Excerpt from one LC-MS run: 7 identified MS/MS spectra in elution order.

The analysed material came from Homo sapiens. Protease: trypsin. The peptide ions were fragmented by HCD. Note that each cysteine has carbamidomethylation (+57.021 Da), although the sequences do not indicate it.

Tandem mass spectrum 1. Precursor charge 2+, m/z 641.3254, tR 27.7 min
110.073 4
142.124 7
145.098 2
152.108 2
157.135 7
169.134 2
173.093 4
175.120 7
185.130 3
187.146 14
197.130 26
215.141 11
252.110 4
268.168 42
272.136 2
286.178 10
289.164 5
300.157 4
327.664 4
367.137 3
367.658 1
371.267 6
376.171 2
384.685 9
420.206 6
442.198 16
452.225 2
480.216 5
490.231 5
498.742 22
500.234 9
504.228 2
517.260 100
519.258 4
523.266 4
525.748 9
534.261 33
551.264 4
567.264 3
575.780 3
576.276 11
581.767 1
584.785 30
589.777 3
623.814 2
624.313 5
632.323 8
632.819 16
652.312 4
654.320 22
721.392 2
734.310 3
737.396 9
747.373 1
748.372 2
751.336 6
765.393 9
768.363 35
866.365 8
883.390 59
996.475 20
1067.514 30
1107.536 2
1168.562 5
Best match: LTAIDNHPMNR - high
Chemical formula: C53H88N18O17S
Calculated mass: 1280.6296 Da
Share of listed intensity explained: 91%
Bonds covered: 10 of 10
Protein: Apoptosis facilitator Bcl-2-like protein 14 (BCL2L14, Q9BZR8)
Residues: 282-292
Order not fixed by the main ion series: none
Fragment ions: imm(H) = 110.073, int. TA-28 = 145.098, int. AI-28 = 157.135, int. TA = 173.093, y(1) = 175.120, int. AI = 185.130, a(2) = 187.146, b(2)-18 = 197.130, b(2) = 215.141, int. NH = 252.110, b(3)-18 = 268.168, y(2)-17 = 272.136, b(3) = 286.178, y(2) = 289.164, int. AID = 300.157, y(5)(2+) = 327.664, int. DNH = 367.137, y(6)-17(2+) = 376.171, y(6)(2+) = 384.685, y(3) = 420.206, y(7)(2+) = 442.198, y(8)-17(2+) = 490.231, y(8)(2+) = 498.742, y(4)-17 = 500.234, y(4) = 517.260, y(9)-17(2+) = 525.748, y(9)(2+) = 534.261, y(10)-18(2+) = 575.780, y(10)-17(2+) = 576.276, y(10)(2+) = 584.785, precursor-18(2+) = 632.323, precursor-17(2+) = 632.819, y(5) = 654.320, a(7) = 737.396, b(7)-17 = 748.372, y(6)-17 = 751.336, b(7) = 765.393, y(6) = 768.363, y(7)-17 = 866.365, y(7) = 883.390, y(8) = 996.475, y(9) = 1067.514, b(10) = 1107.536, y(10) = 1168.562

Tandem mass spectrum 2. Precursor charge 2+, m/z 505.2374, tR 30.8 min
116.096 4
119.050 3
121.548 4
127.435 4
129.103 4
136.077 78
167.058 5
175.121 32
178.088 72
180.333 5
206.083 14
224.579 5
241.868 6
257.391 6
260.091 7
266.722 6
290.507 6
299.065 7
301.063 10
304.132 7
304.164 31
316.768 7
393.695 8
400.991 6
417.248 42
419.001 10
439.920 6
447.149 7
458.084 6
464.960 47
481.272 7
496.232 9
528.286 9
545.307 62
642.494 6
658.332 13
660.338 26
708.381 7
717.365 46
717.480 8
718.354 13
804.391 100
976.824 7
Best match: (+42.01)-YSGDQLER - high
Chemical formula: C42H64N12O17
Calculated mass: 1008.4512 Da
Share of listed intensity explained: 71%
Bonds covered: 7 of 7
Protein: Apoptosis facilitator Bcl-2-like protein 14 (BCL2L14, Q9BZR8)
Residues: 218-225
Order not fixed by the main ion series: none
Fragment ions: imm(Y) = 136.077, y(1) = 175.121, a(1) = 178.088, b(1) = 206.083, int. SGD = 260.091, y(2) = 304.164, y(7)-18(2+) = 393.695, y(3) = 417.248, b(4)-18 = 447.149, precursor-18(2+) = 496.232, y(4)-17 = 528.286, y(4) = 545.307, y(5) = 660.338, y(6) = 717.365, y(7) = 804.391

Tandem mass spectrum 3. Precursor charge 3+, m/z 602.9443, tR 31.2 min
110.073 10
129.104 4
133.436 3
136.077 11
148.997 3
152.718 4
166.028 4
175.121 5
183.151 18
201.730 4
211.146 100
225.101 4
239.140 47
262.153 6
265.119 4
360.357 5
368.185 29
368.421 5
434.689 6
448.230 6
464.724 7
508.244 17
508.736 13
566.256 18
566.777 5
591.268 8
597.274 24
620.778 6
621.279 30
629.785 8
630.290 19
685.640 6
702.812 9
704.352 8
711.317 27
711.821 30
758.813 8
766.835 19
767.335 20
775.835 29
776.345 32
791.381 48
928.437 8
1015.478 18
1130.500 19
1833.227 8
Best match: (+42.01)-TLEYQDSHSQQWSR - high
Chemical formula: C77H111N23O28
Calculated mass: 1805.7969 Da
Share of listed intensity explained: 62%
Bonds covered: 11 of 13
Protein: Apoptosis facilitator Bcl-2-like protein 14 (BCL2L14, Q9BZR8)
Residues: 119-132
Order not fixed by the main ion series: T1-L2
Fragment ions: imm(H) = 110.073, imm(Y) = 136.077, y(1) = 175.121, int. SH = 225.101, b(2)-18 = 239.140, y(2) = 262.153, b(3)-18 = 368.185, y(3) = 448.230, y(7)(2+) = 464.724, y(8)(2+) = 508.244, precursor-17(3+) = 597.274, y(10)-18(2+) = 620.778, y(10)-17(2+) = 621.279, y(10)(2+) = 629.785, y(11)-17(2+) = 702.812, y(5) = 704.352, y(11)(2+) = 711.317, y(11)(2+)+i = 711.821, y(12)-18(2+) = 766.835, y(12)-17(2+) = 767.335, y(12)(2+) = 775.835, y(6) = 791.381, y(7) = 928.437, y(8) = 1015.478, y(9) = 1130.500

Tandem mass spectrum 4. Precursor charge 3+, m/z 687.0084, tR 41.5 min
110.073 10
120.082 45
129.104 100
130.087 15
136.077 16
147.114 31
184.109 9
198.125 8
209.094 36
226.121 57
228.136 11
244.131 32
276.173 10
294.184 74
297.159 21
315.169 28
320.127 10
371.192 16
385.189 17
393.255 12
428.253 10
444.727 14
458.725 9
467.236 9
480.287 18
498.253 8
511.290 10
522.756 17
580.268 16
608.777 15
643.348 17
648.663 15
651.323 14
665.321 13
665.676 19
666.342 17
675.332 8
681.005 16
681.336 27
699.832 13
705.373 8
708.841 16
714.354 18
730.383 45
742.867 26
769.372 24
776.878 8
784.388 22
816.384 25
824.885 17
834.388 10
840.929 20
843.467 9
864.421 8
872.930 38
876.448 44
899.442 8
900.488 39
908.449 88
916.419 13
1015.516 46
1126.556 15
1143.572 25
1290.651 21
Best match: DKALM(+15.99)GHFQDGLSYSVFK - high
Chemical formula: C93H139N23O28S
Calculated mass: 2057.9881 Da
Share of listed intensity explained: 87%
Bonds covered: 17 of 17
Protein: Apoptosis facilitator Bcl-2-like protein 14 (BCL2L14, Q9BZR8)
Residues: 230-247
Order not fixed by the main ion series: none
Fragment ions: imm(H) = 110.073, imm(F) = 120.082, y(1)-18 = 129.104, y(1)-17 = 130.087, imm(Y) = 136.077, y(1) = 147.114, b(2)-18 = 226.121, b(2) = 244.131, y(2)-18 = 276.173, y(2) = 294.184, b(3)-18 = 297.159, b(3) = 315.169, b(7)(2+) = 385.189, y(3) = 393.255, b(4) = 428.253, b(8)(2+) = 458.725, y(4) = 480.287, b(5)-64 = 511.290, b(9)(2+) = 522.756, b(10)(2+) = 580.268, b(11)(2+) = 608.777, y(5) = 643.348, y(17)(3+) = 648.663, b(12)(2+) = 665.321, precursor-64(3+) = 665.676, precursor-18(3+) = 681.005, precursor-17(3+) = 681.336, b(13)-18(2+) = 699.832, b(7)-64 = 705.373, b(13)(2+) = 708.841, y(12)(2+) = 714.354, y(6) = 730.383, y(13)(2+) = 742.867, b(7) = 769.372, y(14)-64(2+) = 784.388, y(14)(2+) = 816.384, b(15)-18(2+) = 824.885, y(15)-64(2+) = 840.929, y(7) = 843.467, y(15)-17(2+) = 864.421, y(15)(2+) = 872.930, y(16)-64(2+) = 876.448, y(16)-18(2+) = 899.442, y(8) = 900.488, y(16)(2+) = 908.449, y(9) = 1015.516, y(10)-17 = 1126.556, y(10) = 1143.572, y(11) = 1290.651

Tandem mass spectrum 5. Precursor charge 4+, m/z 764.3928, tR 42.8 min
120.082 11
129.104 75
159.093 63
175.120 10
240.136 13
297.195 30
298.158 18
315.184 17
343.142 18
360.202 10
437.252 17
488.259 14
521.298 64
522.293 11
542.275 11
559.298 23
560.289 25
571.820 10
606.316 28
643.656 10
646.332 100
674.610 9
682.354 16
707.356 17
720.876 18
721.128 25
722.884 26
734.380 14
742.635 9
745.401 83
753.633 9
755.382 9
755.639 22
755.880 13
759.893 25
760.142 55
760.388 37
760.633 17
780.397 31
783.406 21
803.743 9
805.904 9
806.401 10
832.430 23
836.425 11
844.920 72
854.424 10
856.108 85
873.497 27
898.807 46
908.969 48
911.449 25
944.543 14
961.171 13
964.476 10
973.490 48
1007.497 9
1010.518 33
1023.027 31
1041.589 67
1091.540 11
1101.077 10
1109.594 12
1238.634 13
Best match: SSWKAFFGVVEKEDSQSTPAKVSAQGQR - high
Chemical formula: C134H208N38O44
Calculated mass: 3053.5207 Da
Share of listed intensity explained: 87%
Bonds covered: 24 of 27
Protein: Apoptosis facilitator Bcl-2-like protein 14 (BCL2L14, Q9BZR8)
Residues: 91-118
Order not fixed by the main ion series: S15-S17, G26-Q27
Fragment ions: imm(F) = 120.082, imm(W) = 159.093, y(1) = 175.120, int. PAK = 297.195, int. WK = 315.184, b(3)-18 = 343.142, y(3) = 360.202, y(8)(2+) = 437.252, y(4) = 488.259, y(10)(2+) = 521.298, b(5)-18 = 542.275, y(5) = 559.298, b(5) = 560.289, y(11)(2+) = 571.820, y(17)(3+) = 606.316, y(6) = 646.332, y(19)(3+) = 682.354, b(6) = 707.356, y(26)(4+) = 720.876, y(26)(4+)+i = 721.128, y(14)(2+) = 722.884, y(21)(3+) = 734.380, y(27)(4+) = 742.635, y(7) = 745.401, precursor-18(4+) = 759.893, precursor-17(4+) = 760.142, precursor-17(4+)+i = 760.388, precursor-17(4+)+2i = 760.633, y(15)(2+) = 780.397, y(22)(3+) = 783.406, b(22)(3+) = 803.743, b(14)(2+) = 805.904, b(14)(2+)+i = 806.401, y(23)(3+) = 832.430, y(16)(2+) = 844.920, b(7) = 854.424, y(24)(3+) = 856.108, y(8) = 873.497, y(25)(3+) = 898.807, y(17)(2+) = 908.969, b(8) = 911.449, y(9) = 944.543, y(18)-18(2+) = 964.476, y(18)(2+) = 973.490, b(18)(2+) = 1007.497, b(9) = 1010.518, y(19)(2+) = 1023.027, y(10) = 1041.589, b(20)(2+) = 1091.540, y(21)(2+) = 1101.077, b(10) = 1109.594, b(11) = 1238.634

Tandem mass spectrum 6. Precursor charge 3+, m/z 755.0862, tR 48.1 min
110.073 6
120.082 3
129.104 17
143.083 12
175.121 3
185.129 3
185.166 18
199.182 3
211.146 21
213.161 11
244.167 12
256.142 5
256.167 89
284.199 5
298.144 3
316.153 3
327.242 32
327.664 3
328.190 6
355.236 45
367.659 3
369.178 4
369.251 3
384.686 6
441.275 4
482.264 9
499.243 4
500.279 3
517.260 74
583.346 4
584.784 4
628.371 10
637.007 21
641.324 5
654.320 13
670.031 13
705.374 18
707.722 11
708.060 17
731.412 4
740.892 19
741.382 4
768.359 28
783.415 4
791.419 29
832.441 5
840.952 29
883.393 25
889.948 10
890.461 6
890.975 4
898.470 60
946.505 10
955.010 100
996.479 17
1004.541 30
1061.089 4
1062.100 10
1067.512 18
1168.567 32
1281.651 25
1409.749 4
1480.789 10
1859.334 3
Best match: AALVIDVTAKLTAIDNHPMNR - high
Chemical formula: C98H167N29O30S
Calculated mass: 2262.2154 Da
Share of listed intensity explained: 83%
Bonds covered: 18 of 20
Protein: Apoptosis facilitator Bcl-2-like protein 14 (BCL2L14, Q9BZR8)
Residues: 272-292
Order not fixed by the main ion series: P18-N20
Fragment ions: imm(H) = 110.073, b(2) = 143.083, y(1) = 175.121, int. AL = 185.129, int. LV-28 = 185.166, int. LV = 213.161, b(3) = 256.167, int. ALV = 284.199, int. DVT-18 = 298.144, int. DVT = 316.153, a(4) = 327.242, y(5)(2+) = 327.664, int. VID = 328.190, b(4) = 355.236, y(6)(2+) = 384.686, int. LVID = 441.275, y(4) = 517.260, b(6) = 583.346, y(10)(2+) = 584.784, y(11)(2+) = 641.324, y(5) = 654.320, y(18)(3+) = 670.031, y(12)(2+) = 705.374, y(20)(3+) = 731.412, y(13)(2+) = 740.892, y(6) = 768.359, y(14)(2+) = 791.419, y(15)-17(2+) = 832.441, y(15)(2+) = 840.952, y(7) = 883.393, y(16)-17(2+) = 889.948, y(16)(2+) = 898.470, y(17)-17(2+) = 946.505, y(17)(2+) = 955.010, y(8) = 996.479, y(18)(2+) = 1004.541, y(19)(2+) = 1061.089, y(9) = 1067.512, y(10) = 1168.567, y(11) = 1281.651, y(12) = 1409.749, y(13) = 1480.789

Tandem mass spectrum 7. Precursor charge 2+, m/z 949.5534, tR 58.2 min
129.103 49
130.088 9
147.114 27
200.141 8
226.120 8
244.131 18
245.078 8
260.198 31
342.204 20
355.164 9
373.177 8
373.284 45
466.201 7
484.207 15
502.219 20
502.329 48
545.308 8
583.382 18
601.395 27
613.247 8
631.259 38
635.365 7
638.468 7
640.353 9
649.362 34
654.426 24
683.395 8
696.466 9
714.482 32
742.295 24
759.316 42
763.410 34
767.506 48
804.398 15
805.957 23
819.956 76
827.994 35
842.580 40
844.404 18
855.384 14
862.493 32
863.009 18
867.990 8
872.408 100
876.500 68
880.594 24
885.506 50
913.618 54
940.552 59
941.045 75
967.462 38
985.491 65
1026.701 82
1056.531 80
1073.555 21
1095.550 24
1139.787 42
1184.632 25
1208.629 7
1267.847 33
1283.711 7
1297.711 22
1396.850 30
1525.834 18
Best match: KDEEEQILAKIVELLK - high
Chemical formula: C85H148N20O28
Calculated mass: 1897.0772 Da
Share of listed intensity explained: 81%
Bonds covered: 15 of 15
Protein: Apoptosis facilitator Bcl-2-like protein 14 (BCL2L14, Q9BZR8)
Residues: 202-217
Order not fixed by the main ion series: none
Fragment ions: y(1)-18 = 129.103, y(1)-17 = 130.088, y(1) = 147.114, int. AK = 200.141, b(2)-18 = 226.120, b(2) = 244.131, int. DE = 245.078, y(2) = 260.198, int. IVE = 342.204, b(3)-18 = 355.164, b(3) = 373.177, y(3) = 373.284, b(4)-18 = 484.207, b(4) = 502.219, y(4) = 502.329, y(5)-18 = 583.382, y(5) = 601.395, b(5)-18 = 613.247, b(5) = 631.259, b(11)-18(2+) = 640.353, b(11)(2+) = 649.362, y(6)-18 = 696.466, y(6) = 714.482, b(6)-17 = 742.295, b(6) = 759.316, b(13)(2+) = 763.410, b(14)(2+) = 819.956, y(14)(2+) = 827.994, y(7) = 842.580, b(7)-17 = 855.384, b(15)-17(2+) = 867.990, b(7) = 872.408, b(15)(2+) = 876.500, y(15)(2+) = 885.506, y(8) = 913.618, precursor-18(2+) = 940.552, precursor-17(2+) = 941.045, b(8) = 985.491, y(9) = 1026.701, b(9) = 1056.531, y(10) = 1139.787, b(10) = 1184.632, y(11) = 1267.847, b(11) = 1297.711, b(13) = 1525.834